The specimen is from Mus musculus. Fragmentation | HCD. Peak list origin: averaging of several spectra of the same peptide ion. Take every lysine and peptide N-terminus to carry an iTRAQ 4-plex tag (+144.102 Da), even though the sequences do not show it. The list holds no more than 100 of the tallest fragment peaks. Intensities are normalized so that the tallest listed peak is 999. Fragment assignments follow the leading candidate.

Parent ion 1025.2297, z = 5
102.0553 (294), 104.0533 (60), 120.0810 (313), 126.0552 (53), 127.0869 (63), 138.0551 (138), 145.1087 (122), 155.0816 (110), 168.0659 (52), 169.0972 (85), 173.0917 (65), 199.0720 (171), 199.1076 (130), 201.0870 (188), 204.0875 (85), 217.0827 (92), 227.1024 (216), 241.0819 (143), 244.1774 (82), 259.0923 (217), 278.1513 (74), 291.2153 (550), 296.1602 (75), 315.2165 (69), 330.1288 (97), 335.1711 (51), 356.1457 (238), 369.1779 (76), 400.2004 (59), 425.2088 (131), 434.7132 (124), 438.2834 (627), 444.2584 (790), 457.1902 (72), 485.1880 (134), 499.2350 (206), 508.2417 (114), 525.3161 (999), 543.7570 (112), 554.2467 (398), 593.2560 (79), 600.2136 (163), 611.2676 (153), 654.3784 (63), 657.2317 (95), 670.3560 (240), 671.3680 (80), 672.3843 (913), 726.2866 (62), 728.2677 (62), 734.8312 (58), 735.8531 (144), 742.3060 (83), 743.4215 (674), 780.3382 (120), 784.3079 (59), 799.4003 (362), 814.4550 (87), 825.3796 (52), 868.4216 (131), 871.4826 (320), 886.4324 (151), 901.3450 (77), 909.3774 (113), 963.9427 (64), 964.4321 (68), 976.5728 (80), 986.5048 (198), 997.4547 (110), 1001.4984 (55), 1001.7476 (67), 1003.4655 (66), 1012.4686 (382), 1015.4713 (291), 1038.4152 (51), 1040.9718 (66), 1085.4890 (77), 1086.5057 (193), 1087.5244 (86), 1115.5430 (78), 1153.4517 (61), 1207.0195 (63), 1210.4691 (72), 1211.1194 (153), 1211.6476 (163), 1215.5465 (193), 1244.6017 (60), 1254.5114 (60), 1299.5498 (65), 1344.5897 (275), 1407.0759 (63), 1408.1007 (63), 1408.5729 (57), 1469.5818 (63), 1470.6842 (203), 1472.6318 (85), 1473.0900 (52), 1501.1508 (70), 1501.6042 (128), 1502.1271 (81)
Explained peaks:
| m/z | ion |
|---|---|
| 291.2153 | y1 +K |
| 438.2834 | y2 +F |
| 525.3161 | y3 +S |
| 672.3843 | y4 +F |
| 743.4215 | y5 +A |
| 814.4550 | y6 +A |
| 871.4826 | y7 +G |
| 986.5048 | y8 +D |
| 1115.5430 | y9 +E |
| 1244.6017 | y10 +E |
| 1470.6842 | y12 +PE |
| 735.8531 | y12^2 |
| 963.9427 | y16^2 |
| 1012.4686 | y17^2 +P |
| 1040.9718 | y18^2 +G |
| 1254.5114 | y21^2 +S[Phospho]EM |
| 244.1774 | b1 +V |
| 315.2165 | b2 +A |
| 444.2584 | b3 +E |
| 670.3560 | b5 +PE |
| 799.4003 | b6 +E |
| 886.4324 | b7 +S |
| 1015.4713 | b8 +E |
| 1086.5057 | b9 +A |
| 1215.5465 | b10 +E |
| 1344.5897 | b11 +E |
| 1207.0195 | b21^2 |
| 654.3784 | y4-H2O |
| 1003.4655 | y17-H2O^2 |
| 868.4216 | b7-H2O |
| 997.4547 | b8-H2O |
| 1299.5498 | b23-NH3^2 |
| 1407.0759 | b25-H3PO4^2 |
| 1472.6318 | b26-H3PO4^2 |
| 127.0869 | int GP-CO |
| 155.0816 | int GP |
| 169.0972 | int PA |
| 173.0917 | int AE-CO |
| 199.0720 | int ES-H2O |
| 199.1076 | int PT |
| 201.0870 | int AE |
| 217.0827 | int ES |
| 227.1024 | int EP |
| 241.0819 | int EE-H2O |
| 259.0923 | int EE |
| 278.1513 | int PPT-H2O |
| 296.1602 | int PPT |
| 330.1288 | int EAE |
| 356.1457 | int EPE |
| 369.1779 | int EPAA |
| 400.2004 | int RQD |
| 425.2088 | int PPTE |
| 457.1902 | int PTEE |
| 485.1880 | int EPEE |
| 554.2467 | int PPTEE |
| 600.2136 | int PEEED |
| 657.2317 | int PEEEDG |
| 102.0553 | imm. E |
| 104.0533 | imm. M |
| 120.0810 | imm. F |
| 145.1087 | tag ion |
| 671.3680 | b5 isotope |
| 964.4321 | y16^2 isotope |
| 1087.5244 | b9 isotope |
Call: VAEPEESEAEEPAAEGRQDEDSDS[Phospho]EMGPPTEEPEEEDGAAFSFK
ID confidence: 50%
Alternative assignments: VAEPEESEAEEPAAEGRQDEDS[Phospho]DSEMGPPTEEPEEEDGAAFSFK (45%)
Source protein: Matrix-remodeling-associated protein 7 (Mxra7, Q9CZH7)
Organism: Mus musculus